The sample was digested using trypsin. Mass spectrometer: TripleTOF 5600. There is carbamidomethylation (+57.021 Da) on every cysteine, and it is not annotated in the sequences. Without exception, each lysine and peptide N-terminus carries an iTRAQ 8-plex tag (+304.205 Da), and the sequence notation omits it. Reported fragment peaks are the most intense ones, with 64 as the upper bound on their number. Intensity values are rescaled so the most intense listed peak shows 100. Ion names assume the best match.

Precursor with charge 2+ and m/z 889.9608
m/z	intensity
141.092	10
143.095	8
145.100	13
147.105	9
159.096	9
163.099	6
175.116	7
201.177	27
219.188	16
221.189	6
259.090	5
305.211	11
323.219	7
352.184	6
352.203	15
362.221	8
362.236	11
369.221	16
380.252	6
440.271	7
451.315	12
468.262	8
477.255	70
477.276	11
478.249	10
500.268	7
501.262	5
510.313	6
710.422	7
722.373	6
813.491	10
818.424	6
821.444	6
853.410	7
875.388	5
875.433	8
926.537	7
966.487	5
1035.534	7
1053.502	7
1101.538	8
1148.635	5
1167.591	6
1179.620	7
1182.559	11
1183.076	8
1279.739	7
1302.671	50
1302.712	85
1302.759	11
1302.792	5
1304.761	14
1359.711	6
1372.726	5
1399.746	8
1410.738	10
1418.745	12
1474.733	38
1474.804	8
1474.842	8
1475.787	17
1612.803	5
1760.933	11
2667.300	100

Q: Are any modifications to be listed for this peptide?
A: Yes - deamidation on N2.

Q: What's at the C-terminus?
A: That is arginine (R).

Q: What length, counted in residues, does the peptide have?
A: The peptide is 14 residues long.

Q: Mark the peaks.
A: 175.116 = y1, 369.221 = y3, 500.268 = y4, 926.537 = y8, 1302.671 = y12, 362.236 = b1, 477.255 = b2, 722.373 = b5, 853.410 = b6, 966.487 = b7, 1053.502 = b8, 1410.738 = b11, 352.203 = y3-NH3, 305.211 = cleaved tag

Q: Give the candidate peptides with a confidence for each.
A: GN[+0.9840]GTSMISLIMPPR, probability 99%